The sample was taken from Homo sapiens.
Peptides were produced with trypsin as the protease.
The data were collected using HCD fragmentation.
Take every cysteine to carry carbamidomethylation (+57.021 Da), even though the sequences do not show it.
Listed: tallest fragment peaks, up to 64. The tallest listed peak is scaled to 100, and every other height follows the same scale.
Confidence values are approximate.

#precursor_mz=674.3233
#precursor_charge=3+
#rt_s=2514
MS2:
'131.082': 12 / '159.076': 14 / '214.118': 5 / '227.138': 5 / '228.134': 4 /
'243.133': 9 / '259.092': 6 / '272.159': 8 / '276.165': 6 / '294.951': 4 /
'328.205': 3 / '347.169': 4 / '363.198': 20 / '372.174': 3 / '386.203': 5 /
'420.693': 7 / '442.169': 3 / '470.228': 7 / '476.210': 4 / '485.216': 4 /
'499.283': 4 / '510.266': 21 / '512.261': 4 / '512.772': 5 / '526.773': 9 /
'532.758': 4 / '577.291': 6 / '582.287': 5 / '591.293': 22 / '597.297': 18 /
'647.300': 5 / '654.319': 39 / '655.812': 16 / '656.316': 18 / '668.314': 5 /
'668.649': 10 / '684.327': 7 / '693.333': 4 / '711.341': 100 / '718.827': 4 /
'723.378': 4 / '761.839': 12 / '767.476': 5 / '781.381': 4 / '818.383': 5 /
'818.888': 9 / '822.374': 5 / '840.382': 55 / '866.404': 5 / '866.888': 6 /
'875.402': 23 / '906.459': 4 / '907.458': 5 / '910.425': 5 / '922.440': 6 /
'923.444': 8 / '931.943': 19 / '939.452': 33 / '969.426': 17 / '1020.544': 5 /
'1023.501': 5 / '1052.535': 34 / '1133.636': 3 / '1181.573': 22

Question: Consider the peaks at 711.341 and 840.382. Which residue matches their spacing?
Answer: Gap: 129.041 | Match: glutamate (E) | Residue mass: 129.043

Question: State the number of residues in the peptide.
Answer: Residue count: 19.

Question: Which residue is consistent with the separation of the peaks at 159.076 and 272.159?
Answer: The match is leucine or isoleucine (L/I): gap 113.083, residue mass 113.084.

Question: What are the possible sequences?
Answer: SALNLSHSELEEGGSFSTR
Confidence in the match: 99%

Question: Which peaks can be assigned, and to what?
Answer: y(7) = 711.341, y(8) = 840.382, y(6) = 654.319, b(10) = 1052.535, b(9) = 939.452, y(16)²⁺ = 875.402, b(11)²⁺ = 591.293, b(11) = 1181.573, y(4) = 510.266, y(3) = 363.198, y(17)²⁺ = 931.943, y(5) = 597.297, b(12)²⁺ 13C = 656.316, y(9) = 969.426, b(12)²⁺ = 655.812, b(2) = 159.076, y(14)²⁺ = 761.839, a(2) = 131.082, prec-NH3³⁺ = 668.649, b(10)²⁺ = 526.773, int. EL = 243.133, y(15)²⁺ 13C = 818.888, b(3) = 272.159, b(9)²⁺ = 470.228, b(13)²⁺ = 684.327, y(8)²⁺ = 420.693, int. EE = 259.092, y(2) = 276.165, y(16)-NH3²⁺ = 866.888, y(16)-H2O²⁺ = 866.404, y(15)²⁺ = 818.383, y(8)-H2O = 822.374, b(11)-H2O²⁺ = 582.287, b(12)-NH3²⁺ = 647.300, prec-H2O³⁺ = 668.314, b(4) = 386.203, y(7)-H2O²⁺ = 347.169, b(5) = 499.283, int. LN = 228.134, y(9)-H2O²⁺ = 476.210, b(7) = 723.378, y(10)-H2O²⁺ = 532.758, y(9)²⁺ = 485.216, y(7)-H2O = 693.333, int. ELE = 372.174

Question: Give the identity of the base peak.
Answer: The ion y(7) accounts for m/z 711.341: the last 7 residues (GGSFSTR), charge 1+.